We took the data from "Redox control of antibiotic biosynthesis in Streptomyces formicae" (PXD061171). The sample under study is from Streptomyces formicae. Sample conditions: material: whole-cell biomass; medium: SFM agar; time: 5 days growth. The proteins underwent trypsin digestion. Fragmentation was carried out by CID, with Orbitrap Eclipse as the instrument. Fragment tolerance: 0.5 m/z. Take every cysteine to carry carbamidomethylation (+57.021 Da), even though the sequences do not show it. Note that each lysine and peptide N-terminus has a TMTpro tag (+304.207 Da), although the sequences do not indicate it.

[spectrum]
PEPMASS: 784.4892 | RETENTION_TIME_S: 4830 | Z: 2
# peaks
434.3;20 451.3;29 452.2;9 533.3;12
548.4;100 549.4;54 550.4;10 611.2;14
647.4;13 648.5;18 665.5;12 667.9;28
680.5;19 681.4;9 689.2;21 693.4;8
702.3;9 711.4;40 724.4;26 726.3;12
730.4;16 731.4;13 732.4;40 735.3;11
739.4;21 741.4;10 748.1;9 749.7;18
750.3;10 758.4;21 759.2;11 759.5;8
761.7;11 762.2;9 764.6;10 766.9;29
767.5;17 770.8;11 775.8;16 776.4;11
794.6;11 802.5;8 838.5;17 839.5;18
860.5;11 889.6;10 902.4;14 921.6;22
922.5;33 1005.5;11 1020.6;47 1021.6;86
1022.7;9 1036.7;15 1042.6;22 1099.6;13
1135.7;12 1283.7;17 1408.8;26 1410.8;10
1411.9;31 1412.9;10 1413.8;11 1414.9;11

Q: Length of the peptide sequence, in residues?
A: 8 amino acid residues.

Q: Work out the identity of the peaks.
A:
451.3: y1 +K
548.4: y2 +P
647.4: y3 +V
434.3: b1 +E
533.3: b2 +V
680.5: b3 +F
921.6: b5 +LQ
1020.6: b6 +V
1099.6: b7-H2O
452.2: y1 iso1
681.4: b3 iso1

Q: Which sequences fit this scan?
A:
* EVFLQVPK (firm, 99%)

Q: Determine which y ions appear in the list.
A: y1, y2 and y3.

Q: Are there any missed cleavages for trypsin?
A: Missed cleavages: none.

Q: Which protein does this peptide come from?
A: Phosphate transport system permease protein (KY5_3810, A0A291QB87), residues 212 to 219.

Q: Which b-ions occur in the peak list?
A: b1, b2, b3, b5 and b6.